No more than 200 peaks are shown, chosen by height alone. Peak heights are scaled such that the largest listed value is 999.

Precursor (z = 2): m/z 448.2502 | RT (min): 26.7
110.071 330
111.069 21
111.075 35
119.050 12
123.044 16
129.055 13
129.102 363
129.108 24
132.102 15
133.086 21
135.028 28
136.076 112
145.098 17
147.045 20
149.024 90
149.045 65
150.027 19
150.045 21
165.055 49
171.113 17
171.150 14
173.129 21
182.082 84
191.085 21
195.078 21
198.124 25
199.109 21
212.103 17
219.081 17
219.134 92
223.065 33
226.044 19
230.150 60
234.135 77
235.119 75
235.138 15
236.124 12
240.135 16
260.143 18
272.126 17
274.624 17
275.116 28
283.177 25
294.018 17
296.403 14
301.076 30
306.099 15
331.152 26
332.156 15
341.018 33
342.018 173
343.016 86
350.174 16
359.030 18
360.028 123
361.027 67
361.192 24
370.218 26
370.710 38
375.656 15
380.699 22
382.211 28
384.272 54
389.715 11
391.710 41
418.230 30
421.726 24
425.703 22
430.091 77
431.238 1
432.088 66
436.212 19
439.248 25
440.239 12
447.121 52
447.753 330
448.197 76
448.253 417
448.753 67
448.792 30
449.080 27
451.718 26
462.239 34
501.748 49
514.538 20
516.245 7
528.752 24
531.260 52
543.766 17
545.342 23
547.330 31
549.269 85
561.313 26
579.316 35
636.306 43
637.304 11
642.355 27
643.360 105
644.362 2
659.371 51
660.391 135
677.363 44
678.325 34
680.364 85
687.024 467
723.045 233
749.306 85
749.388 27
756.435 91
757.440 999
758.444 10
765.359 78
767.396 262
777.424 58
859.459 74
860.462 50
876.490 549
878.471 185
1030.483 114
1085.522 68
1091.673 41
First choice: KSTTKMSL
Est. probability: 0.90
Other contenders: none close
PTMs: none
Calculated monoisotopic mass: 894.4845 Da
Matched intensity: 8%
Stretches of unproven order: none
Fragment ions:
- y_1, 132.102
- y_2, 219.134
- y_3, 350.174
- y_5, 579.316
- y_6, 680.364
- y_7, 767.396
- b_4, 418.230
- b_6, 677.363
- y_7-H2O, 749.388
- b_2-H2O, 198.124
- b_2-NH3, 199.109
- prec-H2O++, 439.248

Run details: Sample origin: Homo sapiens. Sample details: material: primary tumor tissue (colon); clinical group: colorectal signet ring cell carcinoma; extract: HLA class I peptides (W6/32 immunoprecipitation). Take into account that no protease digestion was applied to these peptides. Run on Orbitrap Ascend.